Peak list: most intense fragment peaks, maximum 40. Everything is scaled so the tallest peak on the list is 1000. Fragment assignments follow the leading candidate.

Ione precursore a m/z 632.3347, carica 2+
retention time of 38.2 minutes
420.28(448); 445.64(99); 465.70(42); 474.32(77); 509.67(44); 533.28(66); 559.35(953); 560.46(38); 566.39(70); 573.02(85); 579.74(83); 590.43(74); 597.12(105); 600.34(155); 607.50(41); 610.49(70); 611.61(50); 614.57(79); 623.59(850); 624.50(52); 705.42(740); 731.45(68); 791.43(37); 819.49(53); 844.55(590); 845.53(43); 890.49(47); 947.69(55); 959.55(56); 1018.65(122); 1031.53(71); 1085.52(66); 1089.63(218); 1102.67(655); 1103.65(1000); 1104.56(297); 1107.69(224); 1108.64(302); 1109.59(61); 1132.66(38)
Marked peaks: 420.28 b_1, 533.28 b_2, 559.35 y_6, 560.46 y_6 iso1, 590.43 b_3, 623.59 parent-H2O++, 705.42 b_4, 731.45 y_8, 819.49 b_5, 844.55 y_9, 845.53 y_9 iso1, 890.49 b_6, 947.69 b_7, 1018.65 b_8, 1089.63 b_9
Candidate: (tmtpro)-DLGDNAGAAR - 99%
Monoisotopic mass: 1262.6540 Da; Matched intensity: 53%; Cleavages seen: 9 of 9; Precursor neutral mass: 1262.655 Da

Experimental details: The analysed material came from Streptomyces venezuelae. The protease here was trypsin. MS2 spectra: CID, acquired on Orbitrap Eclipse. Low-resolution MS/MS; allow 0.5 m/z on fragment masses.